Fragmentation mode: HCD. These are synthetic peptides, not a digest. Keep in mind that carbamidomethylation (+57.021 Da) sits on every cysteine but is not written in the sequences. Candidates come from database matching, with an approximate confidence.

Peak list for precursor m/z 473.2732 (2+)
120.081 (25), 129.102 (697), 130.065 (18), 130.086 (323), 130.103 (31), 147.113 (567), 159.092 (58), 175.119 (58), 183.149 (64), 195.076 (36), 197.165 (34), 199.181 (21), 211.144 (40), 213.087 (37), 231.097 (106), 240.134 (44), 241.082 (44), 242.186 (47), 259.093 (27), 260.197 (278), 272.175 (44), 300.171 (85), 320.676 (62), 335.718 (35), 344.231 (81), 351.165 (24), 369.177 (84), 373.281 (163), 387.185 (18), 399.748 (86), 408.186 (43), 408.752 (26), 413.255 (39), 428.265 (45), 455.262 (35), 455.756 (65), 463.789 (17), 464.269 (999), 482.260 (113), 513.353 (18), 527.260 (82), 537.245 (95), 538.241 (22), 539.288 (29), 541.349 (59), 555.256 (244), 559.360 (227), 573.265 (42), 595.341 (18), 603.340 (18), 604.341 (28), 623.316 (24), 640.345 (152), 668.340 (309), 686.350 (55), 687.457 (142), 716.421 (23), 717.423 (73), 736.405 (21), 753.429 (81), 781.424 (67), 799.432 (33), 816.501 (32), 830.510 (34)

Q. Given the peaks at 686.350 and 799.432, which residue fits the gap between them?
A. Gap 113.082: leucine or isoleucine (L/I), residue mass 113.084.

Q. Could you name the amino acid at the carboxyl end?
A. K (lysine).

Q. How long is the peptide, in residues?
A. 7 residues long.

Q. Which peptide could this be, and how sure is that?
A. EEKWLLK - very strong, 99%

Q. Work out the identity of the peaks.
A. 464.269 [prec-H2O(2+)] | 129.102 [y1-H2O] | 147.113 [y1] | 130.086 [y1-NH3] | 668.340 [b5-H2O] | 260.197 [y2] | 555.256 [b4-H2O] | 559.360 [y4] | 373.281 [y3] | 687.457 [y5] | 231.097 [a2] | 399.748 [y6-H2O(2+)] | 300.171 [WL internal] | 369.177 [b3-H2O] | 344.231 [y5(2+)] | 781.424 [b6-H2O] | 541.349 [y4-H2O] | 159.092 [immonium W] | 686.350 [b5] | 242.186 [y2-H2O] | 428.265 [KWL internal] | 241.082 [b2-H2O] | 272.175 [WL-CO internal] | 573.265 [b4] | 413.255 [WLL internal] | 335.718 [y5-NH3(2+)] | 799.432 [b6] | 816.501 [y6] | 259.093 [b2] | 408.752 [y6(2+)] | 387.185 [b3]

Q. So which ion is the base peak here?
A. Assignment for m/z 464.269: prec-H2O(2+), i.e. the whole peptide after loss of water.

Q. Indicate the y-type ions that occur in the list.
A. y1, y2, y3, y4, y5 and y6.

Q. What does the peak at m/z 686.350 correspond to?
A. For m/z 686.350, the assignment is b5: the first 5 residues (EEKWL), charge 1+.